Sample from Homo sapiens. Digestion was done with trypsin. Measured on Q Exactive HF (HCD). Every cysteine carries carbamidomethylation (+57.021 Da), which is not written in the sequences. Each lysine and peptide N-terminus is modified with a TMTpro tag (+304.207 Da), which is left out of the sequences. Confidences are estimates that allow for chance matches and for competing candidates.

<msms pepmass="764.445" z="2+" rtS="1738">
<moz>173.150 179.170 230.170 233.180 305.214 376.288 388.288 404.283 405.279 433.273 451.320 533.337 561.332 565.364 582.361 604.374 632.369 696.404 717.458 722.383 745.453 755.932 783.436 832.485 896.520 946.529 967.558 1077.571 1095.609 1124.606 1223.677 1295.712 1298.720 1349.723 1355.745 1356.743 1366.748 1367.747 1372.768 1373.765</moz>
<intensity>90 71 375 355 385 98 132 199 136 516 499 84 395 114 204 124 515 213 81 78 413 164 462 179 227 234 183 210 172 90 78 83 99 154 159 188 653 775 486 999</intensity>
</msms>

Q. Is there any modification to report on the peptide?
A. Negative.

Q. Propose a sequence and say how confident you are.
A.
1) QQALSNMK	0.99

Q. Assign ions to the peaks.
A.
ion	m/z
intact tag	305.21
a1	405.28
b1	433.27
y1	451.32
a2	533.34
b2	561.33
y2	582.36
a3	604.37
b3	632.37
y3	696.40
a4	717.46
b4	745.45
precursor-17^2	755.93
y4	783.44
b5	832.49
y5	896.52
b6	946.53
y6	967.56
b7	1077.57
y7	1095.61

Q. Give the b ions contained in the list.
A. b1, b2, b3, b4, b5, b6 and b7.

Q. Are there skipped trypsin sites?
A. No site was missed.

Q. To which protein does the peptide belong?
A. Rho GTPase-activating protein 15 (ARHGAP15, Q53QZ3), residues 122 to 129.

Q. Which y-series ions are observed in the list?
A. y1, y2, y3, y4, y5, y6 and y7.